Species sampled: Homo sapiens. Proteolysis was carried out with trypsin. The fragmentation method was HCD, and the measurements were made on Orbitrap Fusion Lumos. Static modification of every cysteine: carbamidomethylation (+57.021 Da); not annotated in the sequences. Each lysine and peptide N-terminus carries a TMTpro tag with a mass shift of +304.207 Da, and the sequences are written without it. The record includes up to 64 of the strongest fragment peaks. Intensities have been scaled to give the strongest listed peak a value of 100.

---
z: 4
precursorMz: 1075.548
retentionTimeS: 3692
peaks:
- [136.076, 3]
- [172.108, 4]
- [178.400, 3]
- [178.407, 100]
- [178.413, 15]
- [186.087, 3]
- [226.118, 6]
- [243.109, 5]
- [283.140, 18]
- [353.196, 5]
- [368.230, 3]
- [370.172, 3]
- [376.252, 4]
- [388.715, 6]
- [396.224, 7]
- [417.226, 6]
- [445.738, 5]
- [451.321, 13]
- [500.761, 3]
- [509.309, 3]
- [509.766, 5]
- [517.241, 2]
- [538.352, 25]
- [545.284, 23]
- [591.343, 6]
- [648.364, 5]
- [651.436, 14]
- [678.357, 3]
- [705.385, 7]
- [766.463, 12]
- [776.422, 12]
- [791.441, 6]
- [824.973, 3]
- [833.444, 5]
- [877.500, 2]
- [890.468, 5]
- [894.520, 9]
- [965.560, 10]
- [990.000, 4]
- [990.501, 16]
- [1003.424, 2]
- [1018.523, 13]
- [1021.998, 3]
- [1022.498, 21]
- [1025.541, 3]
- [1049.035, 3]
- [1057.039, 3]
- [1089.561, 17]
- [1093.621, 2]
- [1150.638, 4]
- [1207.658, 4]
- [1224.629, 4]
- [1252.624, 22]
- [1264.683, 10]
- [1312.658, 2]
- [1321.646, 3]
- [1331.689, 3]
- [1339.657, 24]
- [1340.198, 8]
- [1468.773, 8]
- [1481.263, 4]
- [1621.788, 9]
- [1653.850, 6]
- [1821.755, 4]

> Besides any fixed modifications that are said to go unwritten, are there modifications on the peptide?
Modifications to report: none.

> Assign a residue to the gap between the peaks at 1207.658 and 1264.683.
Here the gap is 57.025, a match for glycine (G) with its residue mass of 57.021.

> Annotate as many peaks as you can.
538.352 y2; 1339.657 b13; 1252.624 b12; 283.140 int(PGQ); 1089.561 b11; 651.436 y3; 1018.523 b10; 451.321 y1; 776.422 b7; 766.463 y4; 965.560 y6; 1264.683 y10; 1621.788 b16; 894.520 y5; 1468.773 y12; 396.224 int(PQGL); 705.385 b6; 226.118 int(QP); 1653.850 y14; 591.343 b4; 833.444 b8; 890.468 b9; 648.364 b5; 243.109 int(GGQ); 1150.638 y8; 1207.658 y9; 1224.629 a12; 376.252 b1; 509.309 int(PQGLL); 1321.646 b13-H2O; 136.076 Y immonium; 370.172 int(SPGQ); 186.087 int(GQ); 1057.039 y18^2+; 1093.621 y7; 877.500 y5-NH3; 517.241 int(PQAYG)

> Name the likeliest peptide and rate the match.
ASGAGGAGGQAYSPGQPQGLLGPQAYGQGFGGGQAQDLSK - 99%

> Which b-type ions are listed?
b1, b4, b5, b6, b7, b8, b9, b10, b11, b12, b13 and b16.

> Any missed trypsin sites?
None present.